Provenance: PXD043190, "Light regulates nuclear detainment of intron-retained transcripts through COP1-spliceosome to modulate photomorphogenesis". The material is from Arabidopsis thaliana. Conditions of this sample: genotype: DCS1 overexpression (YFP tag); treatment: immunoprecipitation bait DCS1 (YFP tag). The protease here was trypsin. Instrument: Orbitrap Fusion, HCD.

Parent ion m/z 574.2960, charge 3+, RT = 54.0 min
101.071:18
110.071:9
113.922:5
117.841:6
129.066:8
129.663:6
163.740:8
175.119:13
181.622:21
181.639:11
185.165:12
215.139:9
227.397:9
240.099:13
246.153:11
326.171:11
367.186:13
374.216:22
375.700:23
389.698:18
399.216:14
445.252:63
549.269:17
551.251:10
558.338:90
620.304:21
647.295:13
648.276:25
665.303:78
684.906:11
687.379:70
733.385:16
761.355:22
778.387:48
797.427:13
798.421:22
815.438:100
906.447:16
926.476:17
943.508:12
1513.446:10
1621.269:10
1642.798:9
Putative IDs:
#1 QAHVDNLQQELAQAR, 99%
PTMs: none
Chemical formula: C71H117N25O25
Theoretical neutral mass: 1719.8652 Da
Precursor mass error: +0.5 ppm
Matched intensity: 74%
Backbone bonds with an ion: 10 of 14
Peptide ends: one end was not made by the enzyme
What each peak is:
mz,ion
175.119,y1+
246.153,y2+
374.216,y3+
445.252,y4+
558.338,y5+
687.379,y6+
815.438,y7+
943.508,y8+
551.251,b5+
665.303,b6+
778.387,b7+
389.698,b7++
906.447,b8+
797.427,y7-H2O+
798.421,y7-NH3+
399.216,y7-H2O++
926.476,y8-NH3+
647.295,b6-H2O+
648.276,b6-NH3+
761.355,b7-NH3+
101.071,a1+
110.071,imm H